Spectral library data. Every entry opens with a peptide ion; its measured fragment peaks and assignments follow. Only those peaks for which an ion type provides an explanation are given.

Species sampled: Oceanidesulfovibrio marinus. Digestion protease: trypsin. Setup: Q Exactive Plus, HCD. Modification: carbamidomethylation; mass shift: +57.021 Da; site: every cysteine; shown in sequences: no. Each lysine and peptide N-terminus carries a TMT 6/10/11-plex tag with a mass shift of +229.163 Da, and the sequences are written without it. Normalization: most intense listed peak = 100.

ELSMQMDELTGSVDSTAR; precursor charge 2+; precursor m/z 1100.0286
230.170:100 [whole tag]
434.235:91 [y4]
359.212:52 [b1]
175.119:48 [y1]
1064.494:34 [b7]
472.295:31 [b2]
1135.557:30 [y11]
559.328:25 [b3]
818.427:20 [b5]
690.368:16 [b4]
1766.818:16 [b14+i]
1381.626:14 [y13]
1193.539:13 [b8]
893.427:12 [y9]
1006.516:12 [y10]
1250.580:10 [y12]
1765.809:10 [b14]
P(correct): 0.99